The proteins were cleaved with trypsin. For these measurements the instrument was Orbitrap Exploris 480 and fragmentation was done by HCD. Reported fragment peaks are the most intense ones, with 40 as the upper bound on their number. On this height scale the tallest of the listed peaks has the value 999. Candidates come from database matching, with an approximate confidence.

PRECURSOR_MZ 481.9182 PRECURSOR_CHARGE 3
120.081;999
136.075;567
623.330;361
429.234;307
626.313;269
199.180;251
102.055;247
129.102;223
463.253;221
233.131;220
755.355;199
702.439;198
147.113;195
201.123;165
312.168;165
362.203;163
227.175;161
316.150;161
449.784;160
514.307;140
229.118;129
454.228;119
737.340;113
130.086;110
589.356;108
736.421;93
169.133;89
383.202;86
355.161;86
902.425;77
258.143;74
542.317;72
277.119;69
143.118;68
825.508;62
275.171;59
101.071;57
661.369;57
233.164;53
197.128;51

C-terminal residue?
Lysine, symbol K.

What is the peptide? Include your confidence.
IISDIFEYTSQK - 99%

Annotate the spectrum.
120.08 F immonium; 136.08 Y immonium; 429.23 b4; 626.31 y5; 199.18 a2; 102.06 E immonium; 129.10 y1-H2O; 463.25 y4; 755.36 y6; 147.11 y1; 201.12 internal IS; 362.20 y3; 227.18 b2; 316.15 internal ISD; 229.12 internal DI; 737.34 y6-H2O; 130.09 y1-NH3; 902.43 y7; 258.14 y2-NH3; 542.32 b5; 277.12 internal FE; 275.17 y2; 101.07 Q immonium

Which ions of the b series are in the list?
b2, b4 and b5.

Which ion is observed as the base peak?
The peak at m/z 120.081 is assigned to F immonium, which represents the immonium ion of phenylalanine.